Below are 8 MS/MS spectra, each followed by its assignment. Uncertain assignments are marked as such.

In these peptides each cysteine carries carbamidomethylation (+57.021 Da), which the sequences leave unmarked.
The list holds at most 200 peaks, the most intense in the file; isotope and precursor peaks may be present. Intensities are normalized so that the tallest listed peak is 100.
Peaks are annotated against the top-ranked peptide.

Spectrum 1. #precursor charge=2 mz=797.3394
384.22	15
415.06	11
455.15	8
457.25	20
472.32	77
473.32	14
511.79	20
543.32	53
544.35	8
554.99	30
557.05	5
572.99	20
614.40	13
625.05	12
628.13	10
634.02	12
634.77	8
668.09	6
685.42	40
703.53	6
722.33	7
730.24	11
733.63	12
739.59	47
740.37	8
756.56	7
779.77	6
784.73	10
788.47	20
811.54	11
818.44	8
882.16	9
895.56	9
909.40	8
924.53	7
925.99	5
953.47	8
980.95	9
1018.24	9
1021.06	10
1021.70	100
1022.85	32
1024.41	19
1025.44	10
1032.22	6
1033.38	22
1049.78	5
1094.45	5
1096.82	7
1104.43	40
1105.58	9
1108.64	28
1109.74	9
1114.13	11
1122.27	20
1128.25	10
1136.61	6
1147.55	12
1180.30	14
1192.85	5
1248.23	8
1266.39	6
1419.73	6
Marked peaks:
472.32	y4
543.32	y5
614.40	y6
685.42	y7
756.56	y8
924.53	y10
1021.70	y11
1108.64	y12
554.99	y12 2+
634.02	y14 2+
415.06	b3
909.40	b9
1419.73	b15
625.05	y14-H2O 2+
740.37	b8-H3PO4
953.47	b11-H3PO4
1033.38	b11-H2O
1024.41	b12-H3PO4
1104.43	b12-H2O
1094.45	a12
788.47	precursor-H2O 2+
473.32	y4 isotope
544.35	y5 isotope
1022.85	y11 isotope
1025.44	b12-H3PO4 isotope
1105.58	b12-H2O isotope
1109.74	y12 isotope
Interpretation: S(+79.97)CSASPPAAAAAPAER
Confidence in the match: 0.55
Not ruled out: SCS(+79.97)ASPPAAAAAPAER (0.35); SCSAS(+79.97)PPAAAAAPAER (0.05)
Localization is not certain.

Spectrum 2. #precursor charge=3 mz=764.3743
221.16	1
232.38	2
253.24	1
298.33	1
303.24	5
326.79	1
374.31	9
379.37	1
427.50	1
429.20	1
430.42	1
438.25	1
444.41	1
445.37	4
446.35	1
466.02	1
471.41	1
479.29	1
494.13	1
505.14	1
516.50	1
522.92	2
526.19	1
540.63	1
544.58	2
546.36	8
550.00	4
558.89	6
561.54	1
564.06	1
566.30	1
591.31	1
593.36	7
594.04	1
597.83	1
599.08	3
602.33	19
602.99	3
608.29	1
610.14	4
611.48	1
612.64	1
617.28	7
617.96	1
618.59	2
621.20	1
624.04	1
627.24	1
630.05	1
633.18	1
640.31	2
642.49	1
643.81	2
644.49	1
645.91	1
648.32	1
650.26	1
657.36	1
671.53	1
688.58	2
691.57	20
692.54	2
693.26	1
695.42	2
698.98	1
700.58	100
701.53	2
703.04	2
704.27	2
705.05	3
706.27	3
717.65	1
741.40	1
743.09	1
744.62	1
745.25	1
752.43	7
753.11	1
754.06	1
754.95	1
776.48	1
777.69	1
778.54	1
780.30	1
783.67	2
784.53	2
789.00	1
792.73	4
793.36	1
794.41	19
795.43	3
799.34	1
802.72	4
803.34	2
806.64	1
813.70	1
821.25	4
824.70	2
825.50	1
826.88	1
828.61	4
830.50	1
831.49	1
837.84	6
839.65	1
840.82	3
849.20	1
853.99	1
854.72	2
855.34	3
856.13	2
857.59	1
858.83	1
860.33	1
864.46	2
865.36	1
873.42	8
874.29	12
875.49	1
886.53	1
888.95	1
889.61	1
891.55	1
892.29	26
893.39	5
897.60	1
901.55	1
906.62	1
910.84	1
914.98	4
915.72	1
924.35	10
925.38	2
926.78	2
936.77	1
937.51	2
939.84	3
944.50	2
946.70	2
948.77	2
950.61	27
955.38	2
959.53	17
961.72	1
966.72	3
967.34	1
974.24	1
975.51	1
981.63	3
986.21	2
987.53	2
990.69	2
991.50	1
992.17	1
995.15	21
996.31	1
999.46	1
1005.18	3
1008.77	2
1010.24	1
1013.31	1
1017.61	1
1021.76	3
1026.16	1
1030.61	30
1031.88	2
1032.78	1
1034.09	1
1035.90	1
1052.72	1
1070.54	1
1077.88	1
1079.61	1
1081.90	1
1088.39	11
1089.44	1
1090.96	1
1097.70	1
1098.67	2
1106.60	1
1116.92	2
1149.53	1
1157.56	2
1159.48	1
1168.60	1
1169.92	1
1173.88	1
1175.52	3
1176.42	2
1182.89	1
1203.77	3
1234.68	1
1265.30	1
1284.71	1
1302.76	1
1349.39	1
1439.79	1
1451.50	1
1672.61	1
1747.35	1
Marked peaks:
303.24	y3
374.31	y4
445.37	y5
546.36	y6
617.28	y7
688.58	y8
558.89	y12 2+
1203.77	y13
602.33	y13 2+
700.58	y15 2+
792.73	y17 2+
821.25	b8
892.29	b9
1175.52	b12
837.84	b17 2+
873.42	b18 2+
924.35	b19 2+
959.53	b20 2+
995.15	b21 2+
1030.61	b22 2+
691.57	y15-H2O 2+
610.14	b7-H3PO4
794.41	b9-H3PO4
874.29	b9-H2O
990.69	b11-H3PO4
1157.56	b12-H2O
824.70	b18-H3PO4 2+
914.98	b19-H2O 2+
950.61	b20-H2O 2+
981.63	b22-H3PO4 2+
1088.39	b11 or y23 2+
446.35	y5 isotope
795.43	b9-H3PO4 isotope
875.49	b9-H2O isotope
893.39	b9 isotope
991.50	b11-H3PO4 isotope
1176.42	b12 isotope
Interpretation: DLS(+79.97)PAGSLAPVSPLM(+15.99)AAATAAAGR
Confidence in the match: 0.90
Not ruled out: DLSPAGS(+79.97)LAPVSPLM(+15.99)AAATAAAGR (0.10)
Localization is not certain.
Modifications: phosphorylation on S3 and oxidation on M15
Precursor error: -0.8 ppm

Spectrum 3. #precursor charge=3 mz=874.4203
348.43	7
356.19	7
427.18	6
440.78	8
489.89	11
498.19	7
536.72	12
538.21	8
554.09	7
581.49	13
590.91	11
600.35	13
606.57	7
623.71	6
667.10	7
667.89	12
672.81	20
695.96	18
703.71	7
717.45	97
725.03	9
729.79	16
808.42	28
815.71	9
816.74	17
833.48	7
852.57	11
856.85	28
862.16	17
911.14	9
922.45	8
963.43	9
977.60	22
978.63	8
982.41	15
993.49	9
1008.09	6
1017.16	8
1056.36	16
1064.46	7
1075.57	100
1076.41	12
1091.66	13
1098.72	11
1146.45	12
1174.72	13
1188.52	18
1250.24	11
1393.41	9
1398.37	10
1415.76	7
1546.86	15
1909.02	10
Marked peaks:
1075.57	y11
538.21	y11 2+
1188.52	y12
672.81	y14 2+
667.10	b7
922.45	b10
993.49	b11
1064.46	b12
667.89	b16 2+
717.45	b17 2+
1546.86	b18
440.78	y10-H3PO4 2+
977.60	y11-H3PO4
356.19	b4-H3PO4
427.18	b5-H3PO4
498.19	b6-H3PO4
833.48	b9-H2O
725.03	b18-H3PO4 2+
862.16	b20-H2O 2+
1091.66	b27-H3PO4 2+
1076.41	y11 isotope
Interpretation: TNS(+79.97)AAAALAAAAAAAGVLPPPLGASGGS(+79.97)R
Confidence in the match: 0.30
Not ruled out: TNS(+79.97)AAAALAAAAAAAGVLPPPLGAS(+79.97)GGSR (0.30); T(+79.97)NSAAAALAAAAAAAGVLPPPLGASGGS(+79.97)R (0.15); T(+79.97)NSAAAALAAAAAAAGVLPPPLGAS(+79.97)GGSR (0.15)
Localization is not certain.

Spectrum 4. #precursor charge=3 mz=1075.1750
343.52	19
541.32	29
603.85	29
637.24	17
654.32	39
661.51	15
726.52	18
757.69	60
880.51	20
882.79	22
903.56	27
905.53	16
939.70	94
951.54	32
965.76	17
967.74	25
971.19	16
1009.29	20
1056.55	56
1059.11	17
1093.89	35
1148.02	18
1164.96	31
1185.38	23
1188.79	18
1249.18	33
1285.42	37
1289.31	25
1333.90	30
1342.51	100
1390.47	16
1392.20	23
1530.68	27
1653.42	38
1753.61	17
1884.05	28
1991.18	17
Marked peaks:
343.52	y3
541.32	y5
654.32	y6
882.79	y10
939.70	y11
603.85	y14 2+
757.69	y17 2+
1285.42	y26 2+
1009.29	b18 2+
1342.51	b27 2+
1188.79	y14-H2O
880.51	b8-NH3
1093.89	b21-H3PO4 2+
1392.20	b29-H3PO4 2+
Interpretation: QQILTALEEDS(+79.97)DDDGPPIGPIGGGGGLPTPAR
Confidence in the match: 0.65
Not ruled out: QQILT(+79.97)ALEEDSDDDGPPIGPIGGGGGLPTPAR (0.25)
Localization is not certain.

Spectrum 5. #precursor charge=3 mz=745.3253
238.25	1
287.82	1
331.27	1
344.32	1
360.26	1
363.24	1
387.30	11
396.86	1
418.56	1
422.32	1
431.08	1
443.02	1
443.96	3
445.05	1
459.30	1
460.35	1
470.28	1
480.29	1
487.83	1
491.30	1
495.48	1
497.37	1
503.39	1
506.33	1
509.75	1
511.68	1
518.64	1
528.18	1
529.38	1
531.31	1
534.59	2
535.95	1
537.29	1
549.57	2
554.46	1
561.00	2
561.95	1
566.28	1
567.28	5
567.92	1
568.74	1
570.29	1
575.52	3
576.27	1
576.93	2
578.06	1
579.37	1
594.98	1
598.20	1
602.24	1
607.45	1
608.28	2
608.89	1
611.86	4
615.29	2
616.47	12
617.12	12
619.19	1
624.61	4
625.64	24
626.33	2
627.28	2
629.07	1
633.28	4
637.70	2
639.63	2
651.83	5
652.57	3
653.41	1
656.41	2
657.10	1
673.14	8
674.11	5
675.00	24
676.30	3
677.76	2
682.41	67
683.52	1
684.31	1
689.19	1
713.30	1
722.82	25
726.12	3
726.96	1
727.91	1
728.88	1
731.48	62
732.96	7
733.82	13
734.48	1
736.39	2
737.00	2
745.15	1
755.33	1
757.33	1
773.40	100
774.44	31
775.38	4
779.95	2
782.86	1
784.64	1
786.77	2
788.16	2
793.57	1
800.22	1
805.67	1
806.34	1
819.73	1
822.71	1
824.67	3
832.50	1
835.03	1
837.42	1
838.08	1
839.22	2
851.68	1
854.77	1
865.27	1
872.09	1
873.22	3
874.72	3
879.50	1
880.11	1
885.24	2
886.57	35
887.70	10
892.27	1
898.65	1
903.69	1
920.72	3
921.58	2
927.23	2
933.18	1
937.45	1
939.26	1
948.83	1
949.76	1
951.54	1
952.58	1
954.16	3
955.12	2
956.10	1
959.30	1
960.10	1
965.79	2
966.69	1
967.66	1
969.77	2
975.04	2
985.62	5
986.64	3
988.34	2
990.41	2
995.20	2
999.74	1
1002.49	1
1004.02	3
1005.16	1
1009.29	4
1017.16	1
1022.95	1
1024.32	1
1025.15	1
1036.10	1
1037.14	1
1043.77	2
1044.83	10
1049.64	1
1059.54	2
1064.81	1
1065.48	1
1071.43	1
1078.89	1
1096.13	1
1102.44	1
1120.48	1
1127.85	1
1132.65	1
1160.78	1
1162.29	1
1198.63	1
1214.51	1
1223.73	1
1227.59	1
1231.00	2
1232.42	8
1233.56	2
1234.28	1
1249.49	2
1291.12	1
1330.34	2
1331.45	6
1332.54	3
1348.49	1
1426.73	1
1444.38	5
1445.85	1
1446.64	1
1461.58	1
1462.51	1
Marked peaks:
575.52	y5
676.30	y6
773.40	y7
886.57	y8
443.96	y8 2+
985.62	y9
673.14	y12 2+
675.00	b11 2+
731.48	b12 2+
1009.29	b17 2+
954.16	y17-H3PO4 2+
1232.42	b10-NH3
616.47	b10-H2O 2+
617.12	b10-NH3 2+
682.41	b12-H3PO4 2+
387.30	y7 2+ or b6-H2O 2+
625.64	b10 2+ or b11-H3PO4 2+
1044.83	b18 2+ or y18-H2O 2+
774.44	y7 isotope
887.70	y8 isotope
986.64	y9 isotope
1233.56	b10-NH3 isotope
Interpretation: QTS(+79.97)RAS(+79.97)VDDEVLPTDEIAK
Confidence in the match: 0.55
Not ruled out: QT(+79.97)S(+79.97)RASVDDEVLPTDEIAK (0.25); QT(+79.97)SRAS(+79.97)VDDEVLPTDEIAK (0.15)
Localization is not certain.

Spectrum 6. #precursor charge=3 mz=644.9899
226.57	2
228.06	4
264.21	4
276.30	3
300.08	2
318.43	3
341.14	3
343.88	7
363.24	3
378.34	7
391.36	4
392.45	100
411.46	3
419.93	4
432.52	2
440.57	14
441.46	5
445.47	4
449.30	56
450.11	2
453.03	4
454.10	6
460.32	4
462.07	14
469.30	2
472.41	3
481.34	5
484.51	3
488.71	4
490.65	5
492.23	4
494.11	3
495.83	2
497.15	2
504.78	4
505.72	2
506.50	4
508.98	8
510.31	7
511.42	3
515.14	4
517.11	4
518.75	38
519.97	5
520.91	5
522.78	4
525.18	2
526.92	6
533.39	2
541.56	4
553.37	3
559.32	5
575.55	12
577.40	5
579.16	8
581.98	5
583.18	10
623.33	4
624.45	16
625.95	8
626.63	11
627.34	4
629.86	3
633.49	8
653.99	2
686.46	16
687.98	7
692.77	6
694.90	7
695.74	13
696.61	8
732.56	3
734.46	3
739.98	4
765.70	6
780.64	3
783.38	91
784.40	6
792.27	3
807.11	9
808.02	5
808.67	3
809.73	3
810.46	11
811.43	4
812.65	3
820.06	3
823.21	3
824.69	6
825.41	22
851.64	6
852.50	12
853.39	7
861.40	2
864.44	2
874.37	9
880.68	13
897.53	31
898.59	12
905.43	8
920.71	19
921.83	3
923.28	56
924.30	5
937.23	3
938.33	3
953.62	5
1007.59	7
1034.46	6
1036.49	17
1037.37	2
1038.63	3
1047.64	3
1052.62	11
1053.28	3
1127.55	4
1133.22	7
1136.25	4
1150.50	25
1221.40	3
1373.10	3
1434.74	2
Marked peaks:
276.30	y2
686.46	y6
783.38	y7
392.45	y7 2+
897.53	y8
449.30	y8 2+
810.46	b7
923.28	b8
462.07	b8 2+
1036.49	b9
518.75	b9 2+
1150.50	b10
624.45	b11 2+
440.57	y8-H2O 2+
825.41	b8-H3PO4
905.43	b8-H2O
1052.62	b10-H3PO4
575.55	b11-H3PO4 2+
784.40	y7 isotope
811.43	b7 isotope
898.59	y8 isotope
924.30	b8 isotope
1037.37	b9 isotope
Interpretation: VLS(+79.97)SDIDLLNPPAELEK
Confidence in the match: 0.55
Not ruled out: VLSS(+79.97)DIDLLNPPAELEK (0.45)
Localization is not certain.

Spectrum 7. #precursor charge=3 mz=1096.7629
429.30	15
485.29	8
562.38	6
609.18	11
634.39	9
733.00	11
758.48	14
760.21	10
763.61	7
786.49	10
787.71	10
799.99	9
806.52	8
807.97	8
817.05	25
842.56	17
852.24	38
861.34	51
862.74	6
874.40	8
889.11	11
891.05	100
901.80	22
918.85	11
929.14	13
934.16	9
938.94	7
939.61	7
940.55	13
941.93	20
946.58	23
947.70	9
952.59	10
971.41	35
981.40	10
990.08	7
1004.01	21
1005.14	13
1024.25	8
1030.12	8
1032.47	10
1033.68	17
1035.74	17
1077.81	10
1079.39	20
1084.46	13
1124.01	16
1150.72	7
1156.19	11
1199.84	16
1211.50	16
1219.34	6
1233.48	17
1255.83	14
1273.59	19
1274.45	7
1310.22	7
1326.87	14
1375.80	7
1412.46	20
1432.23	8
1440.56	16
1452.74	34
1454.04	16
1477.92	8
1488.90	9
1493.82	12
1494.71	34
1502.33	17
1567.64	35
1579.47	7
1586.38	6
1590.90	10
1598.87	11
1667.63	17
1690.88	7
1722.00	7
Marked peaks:
971.41	y10
1452.74	y16
1567.64	y17
760.21	b6
874.40	b8
1579.47	b17
861.34	b19 2+
918.85	b20 2+
1124.01	b25 2+
1273.59	b30 2+
1440.56	b33 2+
852.24	b19-H2O 2+
1150.72	b26-H2O 2+
817.05	b18-H2O 2+ or b7
Interpretation: QPSM(+15.99)GY(+79.97)GGGGGSAATGFAADPGNAAAGGGGGFEDEF
Confidence in the match: 0.55
Not ruled out: QPS(+79.97)M(+15.99)GYGGGGGSAATGFAADPGNAAAGGGGGFEDEF (0.25); QPSM(+15.99)GYGGGGGS(+79.97)AATGFAADPGNAAAGGGGGFEDEF (0.10); none of these (0.10)
Localization is not certain.

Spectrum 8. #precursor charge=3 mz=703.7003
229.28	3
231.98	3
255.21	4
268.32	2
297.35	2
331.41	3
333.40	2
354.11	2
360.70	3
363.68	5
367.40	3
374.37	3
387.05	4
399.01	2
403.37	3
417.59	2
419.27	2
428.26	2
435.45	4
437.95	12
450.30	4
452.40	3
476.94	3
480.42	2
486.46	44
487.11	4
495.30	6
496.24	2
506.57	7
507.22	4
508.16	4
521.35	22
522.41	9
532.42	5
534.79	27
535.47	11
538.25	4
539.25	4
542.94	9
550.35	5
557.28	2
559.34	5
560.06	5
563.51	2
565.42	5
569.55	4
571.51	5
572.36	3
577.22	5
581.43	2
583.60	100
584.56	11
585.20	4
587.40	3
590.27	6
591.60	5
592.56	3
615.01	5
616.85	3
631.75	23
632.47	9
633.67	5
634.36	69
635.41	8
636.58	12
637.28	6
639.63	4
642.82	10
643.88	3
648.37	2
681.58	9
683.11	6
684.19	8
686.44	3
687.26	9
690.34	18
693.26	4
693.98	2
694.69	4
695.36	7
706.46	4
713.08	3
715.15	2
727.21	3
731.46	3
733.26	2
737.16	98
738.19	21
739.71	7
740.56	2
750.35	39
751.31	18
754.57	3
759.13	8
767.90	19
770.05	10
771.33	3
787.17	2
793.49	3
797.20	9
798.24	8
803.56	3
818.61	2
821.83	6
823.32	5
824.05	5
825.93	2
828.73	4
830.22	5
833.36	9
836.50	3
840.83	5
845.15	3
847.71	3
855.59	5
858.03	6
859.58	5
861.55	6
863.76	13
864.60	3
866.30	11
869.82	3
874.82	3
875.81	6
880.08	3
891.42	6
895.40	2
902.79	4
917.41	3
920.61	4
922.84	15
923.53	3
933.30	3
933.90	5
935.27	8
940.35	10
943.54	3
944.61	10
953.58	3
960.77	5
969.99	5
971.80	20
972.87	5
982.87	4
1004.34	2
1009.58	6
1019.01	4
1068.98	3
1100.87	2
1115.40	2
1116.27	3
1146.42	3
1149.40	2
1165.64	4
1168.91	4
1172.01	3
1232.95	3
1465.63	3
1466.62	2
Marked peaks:
874.82	y8
437.95	y8 2+
971.80	y9
486.46	y9 2+
534.79	y10 2+
583.60	y11 2+
737.16	y14 2+
863.76	y17 2+
538.25	b5
637.28	b6
750.35	b7
944.61	b9
751.31	b7 isotope
972.87	y9 isotope
Interpretation: T(+79.97)SDPGVLPPPPPPAPLLHAR
Confidence in the match: 0.60
Not ruled out: TS(+79.97)DPGVLPPPPPPAPLLHAR (0.35)
Localization is not certain.

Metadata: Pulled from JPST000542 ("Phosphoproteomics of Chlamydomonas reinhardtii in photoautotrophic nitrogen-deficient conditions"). Protein cleavage by trypsin. Measurements were performed with LTQ Orbitrap as the instrument. Fragment masses are of low resolution, good to about 0.5 m/z.